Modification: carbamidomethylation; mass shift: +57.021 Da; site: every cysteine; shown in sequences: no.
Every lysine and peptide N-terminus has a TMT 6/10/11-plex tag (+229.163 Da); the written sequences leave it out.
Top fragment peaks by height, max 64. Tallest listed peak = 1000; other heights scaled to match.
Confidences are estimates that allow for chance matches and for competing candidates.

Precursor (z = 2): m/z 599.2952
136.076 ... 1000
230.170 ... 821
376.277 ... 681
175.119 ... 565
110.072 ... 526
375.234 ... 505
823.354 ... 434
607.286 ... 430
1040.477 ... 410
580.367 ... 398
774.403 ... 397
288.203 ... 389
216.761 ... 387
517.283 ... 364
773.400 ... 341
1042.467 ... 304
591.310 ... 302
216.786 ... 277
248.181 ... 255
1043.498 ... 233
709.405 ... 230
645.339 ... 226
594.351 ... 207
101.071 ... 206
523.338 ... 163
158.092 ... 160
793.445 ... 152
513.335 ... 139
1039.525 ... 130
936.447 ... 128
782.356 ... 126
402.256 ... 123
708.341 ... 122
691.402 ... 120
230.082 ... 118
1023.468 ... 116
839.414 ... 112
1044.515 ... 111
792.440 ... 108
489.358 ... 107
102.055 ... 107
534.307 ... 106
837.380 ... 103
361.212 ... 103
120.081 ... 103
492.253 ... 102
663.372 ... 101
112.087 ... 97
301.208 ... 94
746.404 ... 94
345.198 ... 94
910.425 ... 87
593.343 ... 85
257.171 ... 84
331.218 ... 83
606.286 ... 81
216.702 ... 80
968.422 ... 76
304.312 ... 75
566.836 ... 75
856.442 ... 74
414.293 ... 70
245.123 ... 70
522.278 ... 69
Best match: MMN(deam)TDLSR (0.99)
Mods: deamidation on N3; Molecular formula: C45[13C]4H85N12[15N]O17S2; Calculated mass: 1196.5732 Da; Neutral mass: 1196.576 Da
Ion assignments:
112.087	imm. R-NH3
158.092	y1-NH3
175.119	y1
230.170	intact tag
245.123	y2-NH3
361.212	b1
375.234	y3
492.253	b2
591.310	y5
607.286	b3
823.354	b5
837.380	y7
936.447	b6
1023.468	b7

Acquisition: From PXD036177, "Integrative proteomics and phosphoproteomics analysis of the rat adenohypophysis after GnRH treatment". The sample material stems from Rattus norvegicus. Conditions of this sample: material: adenohypophysis; multiplexed conditions: negative control and GnRH (gonadorelin) treated. Proteolytic enzyme: trypsin. The instrument was Q Exactive HF, and the fragmentation method was HCD.